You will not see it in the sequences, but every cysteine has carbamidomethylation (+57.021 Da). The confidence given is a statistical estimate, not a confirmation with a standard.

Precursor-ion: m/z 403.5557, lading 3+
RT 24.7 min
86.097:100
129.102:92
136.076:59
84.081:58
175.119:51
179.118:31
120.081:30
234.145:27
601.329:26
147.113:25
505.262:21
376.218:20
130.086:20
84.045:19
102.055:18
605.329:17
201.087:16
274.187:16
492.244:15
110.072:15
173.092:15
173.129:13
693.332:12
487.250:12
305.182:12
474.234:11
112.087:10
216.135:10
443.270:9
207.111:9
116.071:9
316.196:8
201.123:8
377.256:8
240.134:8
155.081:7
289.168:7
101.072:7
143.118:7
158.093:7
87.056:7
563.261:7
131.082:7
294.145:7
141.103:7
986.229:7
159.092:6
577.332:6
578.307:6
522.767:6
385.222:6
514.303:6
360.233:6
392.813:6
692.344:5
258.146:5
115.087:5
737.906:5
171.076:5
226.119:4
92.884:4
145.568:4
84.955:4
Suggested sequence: AEKYIVEAASK (confidence 99%)
Modified residues: none
Theoretical neutral mass: 1207.6449 Da
Precursor error: +0.3 ppm
Share of listed intensity explained: 58%
Bonds covered: 8 of 10
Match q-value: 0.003
Order taken from the database: A1-E2, K3-Y4
Peak labels: 147.11: y1 | 234.15: y2 | 305.18: y3 | 376.22: y4 | 505.26: y5 | 201.09: b2 | 492.24: b4 | 605.33: b5 | 129.10: y1-H2O | 130.09: y1-NH3 | 216.14: y2-H2O | 487.25: y5-H2O | 474.23: b4-H2O | 522.77: b10-H2O++ | 173.09: a2 | 577.33: a5 | 84.05: Imm-E-H2O | 84.08: Imm-K-NH3 | 86.10: Imm-L/I | 102.06: Imm-E | 136.08: Imm-Y

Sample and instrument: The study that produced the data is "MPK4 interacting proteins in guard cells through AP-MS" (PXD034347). The sample was prepared from Arabidopsis thaliana. Cleavage enzyme: trypsin. Instrument used: Q Exactive. Fragmentation used: HCD.